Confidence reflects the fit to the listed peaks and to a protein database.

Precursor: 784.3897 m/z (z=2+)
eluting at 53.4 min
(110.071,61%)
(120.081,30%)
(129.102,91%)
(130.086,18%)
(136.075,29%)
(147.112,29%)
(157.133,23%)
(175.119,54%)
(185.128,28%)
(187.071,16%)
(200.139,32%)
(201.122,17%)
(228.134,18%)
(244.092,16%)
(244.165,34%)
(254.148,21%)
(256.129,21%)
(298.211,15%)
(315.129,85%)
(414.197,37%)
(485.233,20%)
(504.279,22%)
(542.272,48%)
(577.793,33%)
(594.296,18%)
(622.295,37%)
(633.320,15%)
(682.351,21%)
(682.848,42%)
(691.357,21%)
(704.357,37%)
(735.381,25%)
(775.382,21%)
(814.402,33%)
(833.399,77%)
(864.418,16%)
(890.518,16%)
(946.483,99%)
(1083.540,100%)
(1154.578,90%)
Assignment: ADQVAHLEAELSER
Reliability: 99%
Precursor error: +0.7 ppm
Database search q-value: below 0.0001
Precursor neutral mass: 1566.765 Da
Order not shown by the fragments: A1-D2, L11-E13
What each peak is:
(110.071,61%) (imm. H)
(120.081,30%) (n/a)
(129.102,91%) (n/a)
(130.086,18%) (n/a)
(136.075,29%) (n/a)
(147.112,29%) (n/a)
(157.133,23%) (n/a)
(175.119,54%) (y1)
(185.128,28%) (n/a)
(187.071,16%) (b2)
(200.139,32%) (int QV-28)
(201.122,17%) (int LS)
(228.134,18%) (int QV)
(244.092,16%) (int DQ)
(244.165,34%) (n/a)
(254.148,21%) (n/a)
(256.129,21%) (n/a)
(298.211,15%) (n/a)
(315.129,85%) (b3)
(414.197,37%) (b4)
(485.233,20%) (b5)
(504.279,22%) (y4)
(542.272,48%) (y9^2+)
(577.793,33%) (y10^2+)
(594.296,18%) (a6)
(622.295,37%) (b6)
(633.320,15%) (y5)
(682.351,21%) (y12-18^2+)
(682.848,42%) (y12-17^2+)
(691.357,21%) (y12^2+)
(704.357,37%) (y6)
(735.381,25%) (b7)
(775.382,21%) (p-18^2+)
(814.402,33%) (n/a)
(833.399,77%) (y7)
(864.418,16%) (b8)
(890.518,16%) (n/a)
(946.483,99%) (y8)
(1083.540,100%) (y9)
(1154.578,90%) (y10)

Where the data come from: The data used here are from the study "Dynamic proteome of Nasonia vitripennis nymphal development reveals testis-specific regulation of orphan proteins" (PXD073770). The sample comes from Nasonia vitripennis. enzyme=trypsin. Note that the instrument was Q Exactive HF.